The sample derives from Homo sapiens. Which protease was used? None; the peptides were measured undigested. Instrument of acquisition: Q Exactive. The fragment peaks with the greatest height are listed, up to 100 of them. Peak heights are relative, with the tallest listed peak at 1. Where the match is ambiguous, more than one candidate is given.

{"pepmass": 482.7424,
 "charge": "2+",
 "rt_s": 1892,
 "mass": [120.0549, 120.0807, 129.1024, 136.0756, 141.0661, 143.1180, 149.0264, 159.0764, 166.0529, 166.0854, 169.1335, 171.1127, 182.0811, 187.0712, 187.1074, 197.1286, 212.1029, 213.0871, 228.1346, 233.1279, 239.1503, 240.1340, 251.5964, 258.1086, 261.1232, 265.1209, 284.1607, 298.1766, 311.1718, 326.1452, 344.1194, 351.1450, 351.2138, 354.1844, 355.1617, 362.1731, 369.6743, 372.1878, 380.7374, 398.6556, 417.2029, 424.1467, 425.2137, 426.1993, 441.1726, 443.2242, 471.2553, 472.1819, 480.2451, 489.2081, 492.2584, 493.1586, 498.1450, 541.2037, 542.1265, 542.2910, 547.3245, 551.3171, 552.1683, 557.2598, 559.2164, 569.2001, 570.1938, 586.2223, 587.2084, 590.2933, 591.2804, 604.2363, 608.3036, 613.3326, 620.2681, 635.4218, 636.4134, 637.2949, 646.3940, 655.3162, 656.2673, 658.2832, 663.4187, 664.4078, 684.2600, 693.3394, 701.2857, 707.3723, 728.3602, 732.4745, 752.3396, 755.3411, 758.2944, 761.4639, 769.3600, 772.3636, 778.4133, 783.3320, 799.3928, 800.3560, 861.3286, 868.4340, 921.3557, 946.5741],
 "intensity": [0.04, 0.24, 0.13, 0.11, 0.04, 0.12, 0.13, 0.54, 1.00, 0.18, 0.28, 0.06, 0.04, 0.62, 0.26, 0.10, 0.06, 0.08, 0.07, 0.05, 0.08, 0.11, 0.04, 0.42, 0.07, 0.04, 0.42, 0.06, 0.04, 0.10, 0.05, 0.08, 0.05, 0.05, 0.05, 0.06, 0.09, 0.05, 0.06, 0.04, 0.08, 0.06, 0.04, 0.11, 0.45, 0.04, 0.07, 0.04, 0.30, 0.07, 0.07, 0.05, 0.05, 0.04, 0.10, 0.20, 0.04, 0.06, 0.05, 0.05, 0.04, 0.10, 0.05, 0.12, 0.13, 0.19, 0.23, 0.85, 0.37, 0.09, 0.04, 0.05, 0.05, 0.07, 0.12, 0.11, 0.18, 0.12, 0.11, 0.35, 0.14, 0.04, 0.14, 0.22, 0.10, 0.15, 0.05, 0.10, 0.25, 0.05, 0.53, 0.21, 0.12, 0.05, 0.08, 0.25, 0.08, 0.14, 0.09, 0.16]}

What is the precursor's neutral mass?
Mass (neutral) 963.470 Da, computed as (m/z − 1.00728) × 2.

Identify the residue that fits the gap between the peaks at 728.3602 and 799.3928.
The gap equals 71.0326 and corresponds to alanine (A), which has a residue mass of 71.0371.

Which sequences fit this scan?
#1 DAAVQKDAF, probability 99%

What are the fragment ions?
{"187.0712": "b2", "159.0764": "a2", "258.1086": "b3", "608.3036": "y5", "480.2451": "y4", "120.0807": "immonium F", "591.2804": "y5-17", "707.3723": "y6", "590.2933": "y5-18", "166.0854": "y1", "778.4133": "y7", "728.3602": "b7", "613.3326": "b6", "799.3928": "b8", "471.2553": "internal VQKD", "372.1878": "internal QKD", "443.2242": "internal QKDA"}
Likely interfering peptide: YPNNDPVM(+15.99) (2+), giving y1 166.0529, b2 261.1232, y2 265.1209, y3 362.1731, b4 489.2081, b5 604.2363, b6 701.2857, b7 800.3560